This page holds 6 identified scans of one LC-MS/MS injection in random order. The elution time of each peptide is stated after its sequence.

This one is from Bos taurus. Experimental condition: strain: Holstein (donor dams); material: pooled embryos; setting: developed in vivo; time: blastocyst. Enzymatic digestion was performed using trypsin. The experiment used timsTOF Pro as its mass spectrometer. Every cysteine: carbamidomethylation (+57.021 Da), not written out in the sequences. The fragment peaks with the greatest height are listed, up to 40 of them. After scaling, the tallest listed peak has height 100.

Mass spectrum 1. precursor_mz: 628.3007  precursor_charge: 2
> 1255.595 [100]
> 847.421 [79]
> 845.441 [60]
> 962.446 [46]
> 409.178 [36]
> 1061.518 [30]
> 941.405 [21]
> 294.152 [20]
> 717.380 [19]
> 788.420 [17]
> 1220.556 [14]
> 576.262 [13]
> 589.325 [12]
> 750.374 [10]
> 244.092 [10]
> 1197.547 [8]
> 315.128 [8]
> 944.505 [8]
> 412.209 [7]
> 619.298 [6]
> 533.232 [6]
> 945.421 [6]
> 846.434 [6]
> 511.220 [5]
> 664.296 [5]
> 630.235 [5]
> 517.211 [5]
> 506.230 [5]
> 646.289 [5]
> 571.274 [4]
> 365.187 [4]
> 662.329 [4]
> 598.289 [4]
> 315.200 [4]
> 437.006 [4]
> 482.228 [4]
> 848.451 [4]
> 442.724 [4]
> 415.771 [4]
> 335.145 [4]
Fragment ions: y3 +PAK = 315.200 | y7 = 750.374 | y8 +P = 847.421 | y9 +D = 962.446 | y10 +V = 1061.518 | b3 +GHV = 294.152 | b4 +D = 409.178 | b5 +P = 506.230 | b7 +AS = 664.296 | b9 +YN = 941.405 | y4-17 = 412.209 | y9-17 = 945.421 | b7-18 = 646.289 | b10-17(2+) = 511.220 | p-18(2+) = 619.298 | p = 1255.595 | PASYN internal = 533.232
Candidates:
- GHVDPASYNPAK	high, 99%
RT (min): 16.2

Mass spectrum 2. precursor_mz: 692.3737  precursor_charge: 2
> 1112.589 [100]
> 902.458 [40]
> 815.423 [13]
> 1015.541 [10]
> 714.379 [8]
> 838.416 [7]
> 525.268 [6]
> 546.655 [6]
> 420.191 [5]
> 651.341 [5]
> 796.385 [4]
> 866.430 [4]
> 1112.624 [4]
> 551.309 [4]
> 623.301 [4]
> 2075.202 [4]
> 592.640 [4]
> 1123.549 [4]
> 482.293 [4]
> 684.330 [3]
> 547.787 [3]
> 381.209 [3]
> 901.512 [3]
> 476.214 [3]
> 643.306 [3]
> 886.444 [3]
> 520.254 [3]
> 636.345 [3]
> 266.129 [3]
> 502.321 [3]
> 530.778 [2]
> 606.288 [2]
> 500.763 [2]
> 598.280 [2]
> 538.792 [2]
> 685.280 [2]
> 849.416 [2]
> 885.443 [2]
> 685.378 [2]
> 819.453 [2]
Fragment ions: y5 = 551.309 | y6 +Y = 714.379 | y7 +T = 815.423 | y8 +S = 902.458 | y9 +L = 1015.541 | y10 +P = 1112.589 | b5 = 482.293 | y8-17 = 885.443 | y10-18(2+) = 547.787
Candidates:
- TGLPLSTYFSAVK	high, 99%
RT (min): 76.3

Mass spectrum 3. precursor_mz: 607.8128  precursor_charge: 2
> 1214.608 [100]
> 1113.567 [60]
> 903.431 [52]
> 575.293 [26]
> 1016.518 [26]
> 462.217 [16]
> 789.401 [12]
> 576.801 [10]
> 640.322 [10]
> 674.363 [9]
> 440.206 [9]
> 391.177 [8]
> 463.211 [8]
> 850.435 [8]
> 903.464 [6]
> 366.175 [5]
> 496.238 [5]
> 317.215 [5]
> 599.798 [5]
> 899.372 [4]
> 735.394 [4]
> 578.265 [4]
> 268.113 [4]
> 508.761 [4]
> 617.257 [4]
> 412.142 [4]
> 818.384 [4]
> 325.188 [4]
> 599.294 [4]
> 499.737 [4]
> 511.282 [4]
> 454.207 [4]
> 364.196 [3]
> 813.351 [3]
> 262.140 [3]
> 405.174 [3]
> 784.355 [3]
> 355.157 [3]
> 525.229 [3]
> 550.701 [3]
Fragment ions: y2 +DK = 262.140 | y3 +E = 391.177 | y4 +A = 462.217 | y5 +L = 575.293 | y6 +V = 674.363 | y7 +D = 789.401 | y8 +N = 903.431 | y9 +I = 1016.518 | y9(2+) = 508.761 | y10 +P = 1113.567 | b6 = 640.322 | b7-18 = 735.394 | p-17(2+) = 599.294 | p = 1214.608 | PIND internal = 440.206 | p-17(2+) iso1 = 599.798
Candidates:
- TPINDVLAEDK	high, 99%
RT (min): 43.2

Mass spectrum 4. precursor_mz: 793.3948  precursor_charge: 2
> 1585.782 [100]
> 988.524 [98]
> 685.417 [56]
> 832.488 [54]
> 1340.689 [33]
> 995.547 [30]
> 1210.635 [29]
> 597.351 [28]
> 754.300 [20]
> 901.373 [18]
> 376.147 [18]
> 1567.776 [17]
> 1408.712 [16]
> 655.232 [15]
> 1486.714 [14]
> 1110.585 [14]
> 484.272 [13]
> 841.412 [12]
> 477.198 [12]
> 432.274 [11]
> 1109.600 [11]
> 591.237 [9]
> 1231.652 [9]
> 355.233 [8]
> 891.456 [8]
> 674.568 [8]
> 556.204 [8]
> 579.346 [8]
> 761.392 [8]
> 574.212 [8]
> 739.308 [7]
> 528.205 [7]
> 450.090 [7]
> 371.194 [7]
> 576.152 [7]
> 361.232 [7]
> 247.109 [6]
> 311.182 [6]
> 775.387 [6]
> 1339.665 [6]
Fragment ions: y4 = 432.274 | y7 +GPV = 685.417 | y8 +F = 832.488 | y9 +Y = 995.547 | y10 +N = 1109.600 | y11 +T = 1210.635 | y12 +E = 1339.665 | y13 +M[+15.9949] = 1486.714 | b2 +VM[+15.9949] = 247.109 | b3 +E = 376.147 | b4 +T = 477.198 | b5 +N = 591.237 | b6 +Y = 754.300 | b7 +F = 901.373 | b5-17 = 574.212 | p-64(2+) = 761.392 | p = 1585.782
Candidates:
- VM[+15.9949]ETNYFGPVALTK	high, 99%
Likely also present: ILQELPSVSQETLK (2+), giving b3 = 355.233 | b4 = 484.272 | b5 = 597.351 | y9 = 988.524
RT (min): 60.8

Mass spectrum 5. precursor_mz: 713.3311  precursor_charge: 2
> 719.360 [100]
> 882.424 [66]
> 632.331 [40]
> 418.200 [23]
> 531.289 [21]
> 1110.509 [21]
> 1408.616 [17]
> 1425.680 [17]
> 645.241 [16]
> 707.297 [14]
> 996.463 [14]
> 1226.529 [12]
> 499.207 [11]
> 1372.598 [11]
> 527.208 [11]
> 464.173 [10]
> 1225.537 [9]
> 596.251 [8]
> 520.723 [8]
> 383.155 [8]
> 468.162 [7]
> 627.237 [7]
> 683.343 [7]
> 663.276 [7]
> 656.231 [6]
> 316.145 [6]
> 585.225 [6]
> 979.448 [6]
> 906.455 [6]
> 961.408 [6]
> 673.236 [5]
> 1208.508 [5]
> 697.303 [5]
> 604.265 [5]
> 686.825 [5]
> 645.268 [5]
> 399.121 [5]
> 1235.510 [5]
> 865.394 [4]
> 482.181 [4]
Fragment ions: y3 +NER = 418.200 | y4 +L = 531.289 | y5 +T = 632.331 | y6 +S = 719.360 | y7 +Y = 882.424 | y8 +N = 996.463 | y9 +N = 1110.509 | y10 +D = 1225.537 | b3 +SLD = 316.145 | b6 +NNY = 707.297 | y7-17 = 865.394 | y8-17 = 979.448 | y10-17 = 1208.508 | y10-18(2+) = 604.265 | b5-17 = 527.208
Candidates:
- SLDNNYSTLNER	high, 99%
RT (min): 27.8

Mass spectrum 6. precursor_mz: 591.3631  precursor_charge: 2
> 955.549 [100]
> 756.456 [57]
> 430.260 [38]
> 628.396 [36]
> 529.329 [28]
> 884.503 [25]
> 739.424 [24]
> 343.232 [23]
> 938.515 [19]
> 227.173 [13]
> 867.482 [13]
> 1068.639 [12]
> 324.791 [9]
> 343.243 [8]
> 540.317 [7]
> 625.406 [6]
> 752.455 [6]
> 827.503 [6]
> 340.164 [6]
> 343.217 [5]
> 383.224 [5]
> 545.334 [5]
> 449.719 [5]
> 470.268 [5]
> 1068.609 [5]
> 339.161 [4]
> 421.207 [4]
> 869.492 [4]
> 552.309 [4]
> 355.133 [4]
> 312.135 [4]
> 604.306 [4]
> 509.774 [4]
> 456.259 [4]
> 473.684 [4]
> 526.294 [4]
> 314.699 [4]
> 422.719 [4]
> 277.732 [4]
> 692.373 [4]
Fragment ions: y3 +PVK = 343.232 | y4 +S = 430.260 | y5 +V = 529.329 | y6 +V = 628.396 | y6(2+) = 314.699 | y7 +Q = 756.456 | y8 +Q = 884.503 | y9 +A = 955.549 | y10 +L = 1068.639 | b2 +LL = 227.173 | b7 = 752.455 | y7-17 = 739.424 | y8-17 = 867.482 | y9-17 = 938.515 | VVSP internal = 383.224
Candidates:
- LLAQQVVSPVK	high, 99%
RT (min): 42.7